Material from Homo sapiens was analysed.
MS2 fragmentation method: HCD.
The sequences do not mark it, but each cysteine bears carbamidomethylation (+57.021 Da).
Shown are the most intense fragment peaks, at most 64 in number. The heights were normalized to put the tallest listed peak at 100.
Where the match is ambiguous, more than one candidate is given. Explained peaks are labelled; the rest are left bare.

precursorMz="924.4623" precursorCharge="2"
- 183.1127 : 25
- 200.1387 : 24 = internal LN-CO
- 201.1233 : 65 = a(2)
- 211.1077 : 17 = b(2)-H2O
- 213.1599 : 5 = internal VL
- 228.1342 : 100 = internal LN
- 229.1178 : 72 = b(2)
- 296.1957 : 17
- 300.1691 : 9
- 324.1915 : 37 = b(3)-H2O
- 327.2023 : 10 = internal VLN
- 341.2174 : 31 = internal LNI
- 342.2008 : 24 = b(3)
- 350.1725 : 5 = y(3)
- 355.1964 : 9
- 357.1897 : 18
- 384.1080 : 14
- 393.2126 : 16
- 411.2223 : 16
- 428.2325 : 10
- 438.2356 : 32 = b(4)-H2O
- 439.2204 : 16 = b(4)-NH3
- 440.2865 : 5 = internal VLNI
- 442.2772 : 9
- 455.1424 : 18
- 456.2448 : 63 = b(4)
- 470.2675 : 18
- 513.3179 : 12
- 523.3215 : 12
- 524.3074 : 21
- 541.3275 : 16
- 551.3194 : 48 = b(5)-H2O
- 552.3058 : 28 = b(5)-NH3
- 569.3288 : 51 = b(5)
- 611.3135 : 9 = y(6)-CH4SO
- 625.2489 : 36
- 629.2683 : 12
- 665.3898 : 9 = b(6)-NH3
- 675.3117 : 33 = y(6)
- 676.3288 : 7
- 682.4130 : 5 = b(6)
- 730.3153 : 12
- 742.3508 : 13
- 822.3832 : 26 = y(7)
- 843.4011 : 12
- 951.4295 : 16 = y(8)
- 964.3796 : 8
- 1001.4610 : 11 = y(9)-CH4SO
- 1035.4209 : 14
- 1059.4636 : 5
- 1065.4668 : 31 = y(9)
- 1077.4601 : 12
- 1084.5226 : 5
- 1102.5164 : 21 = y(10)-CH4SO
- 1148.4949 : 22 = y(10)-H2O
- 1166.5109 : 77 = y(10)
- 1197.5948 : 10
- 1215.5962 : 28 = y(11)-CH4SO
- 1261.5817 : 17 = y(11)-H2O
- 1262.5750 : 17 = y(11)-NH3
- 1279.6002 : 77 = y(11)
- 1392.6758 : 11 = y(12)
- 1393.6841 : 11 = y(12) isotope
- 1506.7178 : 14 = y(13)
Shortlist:
1. EVLNILTNEFHTSM[Oxidation]AL: 0.99
Molecular formula: C81H130N20O27S
Protein match: 2-Hydroxyacid oxidase 2 (HAO2, Q9NYQ3)
Protein positions: 317-332
Protein's organism: Homo sapiens